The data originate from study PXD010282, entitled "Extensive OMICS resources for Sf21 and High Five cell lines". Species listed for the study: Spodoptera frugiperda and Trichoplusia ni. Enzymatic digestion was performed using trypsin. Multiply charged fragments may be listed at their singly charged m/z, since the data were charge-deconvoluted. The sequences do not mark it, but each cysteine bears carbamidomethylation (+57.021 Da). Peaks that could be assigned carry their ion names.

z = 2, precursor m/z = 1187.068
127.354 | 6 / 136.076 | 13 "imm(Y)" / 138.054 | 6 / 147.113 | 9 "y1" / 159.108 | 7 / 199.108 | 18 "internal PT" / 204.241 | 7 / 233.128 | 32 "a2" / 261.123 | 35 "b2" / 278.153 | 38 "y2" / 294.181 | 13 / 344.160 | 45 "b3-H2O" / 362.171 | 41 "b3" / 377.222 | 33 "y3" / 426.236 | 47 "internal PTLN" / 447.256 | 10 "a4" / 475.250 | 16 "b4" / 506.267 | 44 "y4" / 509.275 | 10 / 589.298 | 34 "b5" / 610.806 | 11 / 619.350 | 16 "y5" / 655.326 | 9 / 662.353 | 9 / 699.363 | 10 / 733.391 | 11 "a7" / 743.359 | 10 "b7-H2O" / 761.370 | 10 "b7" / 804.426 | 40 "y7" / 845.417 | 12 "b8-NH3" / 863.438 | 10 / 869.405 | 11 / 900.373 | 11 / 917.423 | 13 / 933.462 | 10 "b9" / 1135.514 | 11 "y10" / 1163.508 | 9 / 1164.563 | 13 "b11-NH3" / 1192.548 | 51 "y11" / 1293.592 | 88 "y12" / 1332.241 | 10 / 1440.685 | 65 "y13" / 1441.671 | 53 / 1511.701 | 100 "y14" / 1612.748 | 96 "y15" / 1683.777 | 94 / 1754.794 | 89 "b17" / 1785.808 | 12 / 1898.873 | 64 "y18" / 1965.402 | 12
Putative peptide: YPTLNTATAFTGSEDNALEVMK - 99%
Monoisotopic mass: 2372.1206 Da; Backbone bonds with an ion: 16 of 21; Observed mass: 2372.121 Da